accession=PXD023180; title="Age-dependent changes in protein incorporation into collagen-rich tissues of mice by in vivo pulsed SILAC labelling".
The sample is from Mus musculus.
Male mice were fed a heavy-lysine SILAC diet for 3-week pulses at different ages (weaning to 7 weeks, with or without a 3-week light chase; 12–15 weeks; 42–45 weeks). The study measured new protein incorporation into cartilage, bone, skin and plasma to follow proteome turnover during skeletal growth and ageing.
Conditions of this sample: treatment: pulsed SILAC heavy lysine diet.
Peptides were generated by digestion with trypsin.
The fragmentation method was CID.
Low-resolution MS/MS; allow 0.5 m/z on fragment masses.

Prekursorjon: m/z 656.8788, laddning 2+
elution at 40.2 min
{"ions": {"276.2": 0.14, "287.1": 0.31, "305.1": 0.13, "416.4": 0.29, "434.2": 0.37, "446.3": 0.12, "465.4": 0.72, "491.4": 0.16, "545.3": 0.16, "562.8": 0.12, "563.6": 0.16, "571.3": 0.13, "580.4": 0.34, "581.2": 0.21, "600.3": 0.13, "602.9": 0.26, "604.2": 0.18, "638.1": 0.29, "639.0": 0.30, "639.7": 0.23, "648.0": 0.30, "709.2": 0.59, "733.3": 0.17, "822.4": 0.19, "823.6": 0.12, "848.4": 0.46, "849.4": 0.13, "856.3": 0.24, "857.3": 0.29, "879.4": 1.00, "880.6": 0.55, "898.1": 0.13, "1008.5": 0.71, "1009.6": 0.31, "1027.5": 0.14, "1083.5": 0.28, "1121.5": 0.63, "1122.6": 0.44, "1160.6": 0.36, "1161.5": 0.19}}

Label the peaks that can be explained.
- b(3)-H2O, 287.1
- b(3), 305.1
- b(4), 434.2
- y(4), 465.4
- b(5), 491.4
- y(5), 580.4
- b(6), 604.2
- prec-H2O²⁺, 648.0
- y(6), 709.2
- b(7), 733.3
- y(7), 822.4
- b(8), 848.4
- b(8) 13C, 849.4
- y(8), 879.4
- y(8) 13C, 880.6
- y(9), 1008.5
- y(9) 13C, 1009.6
- y(10), 1121.5
- y(10) 13C, 1122.6
- b(11), 1160.6
- b(11) 13C, 1161.5

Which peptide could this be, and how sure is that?
GK[Label:13C(6)]LEGLEDALQK[Label:13C(6)]
Posterior probability: 99%

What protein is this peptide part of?
Keratin, type II cytoskeletal 6A (Krt6a, P50446), residues 414 to 425; number of other genes with the same peptide: 1.

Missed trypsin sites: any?
It has none.